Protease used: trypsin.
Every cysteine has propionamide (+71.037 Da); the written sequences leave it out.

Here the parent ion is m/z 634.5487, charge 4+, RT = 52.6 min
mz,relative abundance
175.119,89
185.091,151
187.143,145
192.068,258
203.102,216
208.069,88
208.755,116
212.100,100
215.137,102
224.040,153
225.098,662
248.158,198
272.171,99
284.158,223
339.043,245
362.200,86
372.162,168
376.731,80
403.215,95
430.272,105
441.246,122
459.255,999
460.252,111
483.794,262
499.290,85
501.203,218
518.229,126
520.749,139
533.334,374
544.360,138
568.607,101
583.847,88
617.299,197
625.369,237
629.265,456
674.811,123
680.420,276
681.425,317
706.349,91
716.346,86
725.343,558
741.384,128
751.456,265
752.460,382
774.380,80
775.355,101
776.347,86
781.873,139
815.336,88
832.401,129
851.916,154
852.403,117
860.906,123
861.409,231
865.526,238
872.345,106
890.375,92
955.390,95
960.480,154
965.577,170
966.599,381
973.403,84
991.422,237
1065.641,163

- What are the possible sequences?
  SHFEQWGTLTDCVVMRDPNTK
Certainty: 99%
Close rivals: n/a

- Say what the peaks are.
  248.158	y2+
362.200	y3+
459.255	y4+
861.409	y7+
960.480	y8+
617.299	y10++
674.811	y11++
725.343	y12++
781.873	y13++
832.401	y14++
860.906	y15++
225.098	b2+
372.162	b3+
501.203	b4+
629.265	b5+
815.336	b6+
872.345	b7+
973.403	b8+
441.246	y4-H2O+
851.916	y15-H2O++
852.403	y15-NH3++
955.390	b8-H2O+
187.143	int TL-CO
212.100	int PN
215.137	int TL

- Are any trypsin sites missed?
  Missed cleavages: 1; C-terminal to R16.

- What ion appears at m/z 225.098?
  The peak at m/z 225.098 comes from b2+, that is, the first 2 residues (SH), charge 1+.

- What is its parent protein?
  Heterogeneous nuclear ribonucleoprotein A1 (Hnrnpa1, P49312), residues 32 to 52.

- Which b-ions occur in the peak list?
  b2, b3, b4, b5, b6, b7 and b8.